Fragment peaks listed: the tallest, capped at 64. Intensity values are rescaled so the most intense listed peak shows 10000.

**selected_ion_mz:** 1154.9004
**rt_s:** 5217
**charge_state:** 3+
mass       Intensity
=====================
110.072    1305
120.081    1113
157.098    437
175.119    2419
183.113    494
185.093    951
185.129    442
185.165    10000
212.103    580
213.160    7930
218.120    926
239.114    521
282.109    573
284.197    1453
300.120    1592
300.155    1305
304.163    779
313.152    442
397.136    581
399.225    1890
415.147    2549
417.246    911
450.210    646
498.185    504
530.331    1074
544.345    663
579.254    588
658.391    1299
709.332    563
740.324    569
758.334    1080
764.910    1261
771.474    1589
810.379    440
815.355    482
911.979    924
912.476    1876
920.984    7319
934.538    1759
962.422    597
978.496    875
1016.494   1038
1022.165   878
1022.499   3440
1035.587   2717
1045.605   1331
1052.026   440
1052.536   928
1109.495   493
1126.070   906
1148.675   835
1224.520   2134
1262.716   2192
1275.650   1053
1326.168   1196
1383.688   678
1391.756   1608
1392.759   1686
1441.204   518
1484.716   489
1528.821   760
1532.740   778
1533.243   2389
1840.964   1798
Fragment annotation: y1 +R = 175.119 | y2 +E = 304.163 | y3 +L = 417.246 | y4 +L = 530.331 | y5 +Q = 658.391 | y6 +L = 771.474 | y7 +Y = 934.538 | y8 +T = 1035.587 | y9 +L = 1148.675 | y10 +N = 1262.716 | y11 +E = 1391.756 | y12 +H = 1528.821 | y12(2+) = 764.910 | y15 +PNT = 1840.964 | y15(2+) = 920.984 | y16(2+) +D = 978.496 | y17(2+) +F = 1052.026 | y25(2+) = 1532.740 | b2 +VL = 213.160 | b3 +A = 284.197 | b4 +D = 399.225 | y15-H2O(2+) = 911.979 | y15-NH3(2+) = 912.476 | a2 = 185.165 | internal-PS-CO = 157.098 | internal-PS = 185.093 | internal-LA = 185.129 | internal-PN = 212.103 | internal-TH = 239.114 | internal-DPS-H2O = 282.109 | internal-DPS = 300.120 | internal-LAD = 300.155 | internal-PNT = 313.152 | internal-DPSD = 415.147 | internal-PNTH = 450.210 | internal-PNTHE = 579.254 | internal-PSDDTK(+114.04) = 758.334 | imm(H) = 110.072 | imm(F) = 120.081 | y17(2+) iso1 = 1052.536 | y11 iso1 = 1392.759 | y25(2+) iso1 = 1533.243
Top candidate: VLADPSDDTK(+114.04)GFFDPNTHENLTYLQLLER [0.99]
Precursor mass error: +1.6 ppm
Bond coverage: 18 of 28
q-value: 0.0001
From protein: Plectin (PLEC, Q15149)
Position in protein: 2979-3007
Taxon: Homo sapiens
Observed mass: 3461.679 Da

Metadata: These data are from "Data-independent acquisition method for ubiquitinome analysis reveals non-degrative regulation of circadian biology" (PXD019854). Species sampled: Homo sapiens. The sample: strain: U2OS; material: cells; treatment: MG132 (proteasome inhibitor); dose: 10 µM; time: 4 h; medium: DMEM with 10% fetal bovine serum; extract: diGly (K-ε-GG) antibody enrichment; fraction: pool P1. Protease used: trypsin. Fragment spectra were generated by HCD and measured on Q Exactive.